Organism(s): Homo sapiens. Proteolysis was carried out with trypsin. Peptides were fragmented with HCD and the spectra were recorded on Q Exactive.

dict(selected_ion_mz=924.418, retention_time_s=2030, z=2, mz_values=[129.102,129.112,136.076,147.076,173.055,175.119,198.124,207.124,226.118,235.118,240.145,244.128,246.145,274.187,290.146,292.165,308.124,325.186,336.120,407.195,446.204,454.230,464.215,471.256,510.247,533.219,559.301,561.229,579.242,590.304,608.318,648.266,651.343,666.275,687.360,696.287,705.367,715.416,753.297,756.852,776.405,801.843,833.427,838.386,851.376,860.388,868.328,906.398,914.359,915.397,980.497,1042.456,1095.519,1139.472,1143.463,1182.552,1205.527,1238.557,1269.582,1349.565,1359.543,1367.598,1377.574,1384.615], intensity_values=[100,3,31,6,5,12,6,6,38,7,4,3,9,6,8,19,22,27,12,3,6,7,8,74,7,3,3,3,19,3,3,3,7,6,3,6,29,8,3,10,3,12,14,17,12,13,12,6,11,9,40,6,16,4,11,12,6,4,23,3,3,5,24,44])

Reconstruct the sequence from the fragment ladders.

The uncharged mass of the precursor at m/z 924.418 (2+) is 1846.821 Da.

y series, C-terminal residue first, counted from water plus a proton (19.018):
y1 147.076: +128.058 = Q
y2 246.145: +99.069 = V
y4 471.256: +225.111 = a gap, perhaps P + Q
y5 608.318: +137.062 = H
y6 705.367: +97.049 = P
y7 776.405: +71.038 = A
y8 833.427: +57.022 = G
y9 980.497: +147.070 = F
y10 1095.519: +115.022 = D
y11 1182.552: +87.033 = S
y12 1269.582: +87.030 = S
y13 1384.615: +115.033 = D
Spacing between the final y ion and MH+: 463.21 = a gap (residues unknown)

b ions, from the N-terminus, starting at a proton (1.007):
b2 173.055: +172.048 = a gap, perhaps D + G
b3 336.120: +163.065 = Y
b4 464.215: +128.095 = K
b5 579.242: +115.027 = D
b6 666.275: +87.033 = S
b7 753.297: +87.022 = S
b8 868.328: +115.031 = D
b? 1143.463: +275.135 = a gap, perhaps F + Q, or K + M(+15.99)
b? 1377.574: +234.111 = a gap, perhaps A + Y, or F + S, or H + P

Sequence with mass gaps: [gap 172.048]YKDSSDFGAPH[gap 225.111]VQ.

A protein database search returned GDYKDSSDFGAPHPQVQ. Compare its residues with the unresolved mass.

172.048 = GD (calculated 172.048)
225.111 = PQ (calculated 225.111)
Its calculated mass is 1846.812 Da, and the precursor gives 1846.821.

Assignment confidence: 99%
Interpreted peaks: Y immonium (136.076) | y1 (147.076) | b2 (173.055) | int. PQ-CO (198.124) | int. PH-CO (207.124) | int. PQ (226.118) | int. PH (235.118) | int. KD (244.128) | y2 (246.145) | int. YK (292.165) | a3 (308.124) | int. PQV (325.186) | b3 (336.120) | int. DYK (407.195) | b4-H2O (446.204) | y4-NH3 (454.230) | b4 (464.215) | y4 (471.256) | int. PHPQV (559.301) | b5-H2O (561.229) | b5 (579.242) | y5 (608.318) | b6-H2O (648.266) | b6 (666.275) | y6 (705.367) | b7 (753.297) | y14(2+) (756.852) | y7 (776.405) | b15(2+) (801.843) | y8 (833.427) | y15(2+) (838.386) | b16(2+) (851.376) | b8 (868.328) | prec-H2O(2+) (915.397) | y9 (980.497) | y10 (1095.519) | b11 (1143.463) | y11 (1182.552) | y12 (1269.582) | b13-H2O (1359.543) | y13-NH3 (1367.598) | b13 (1377.574) | y13 (1384.615)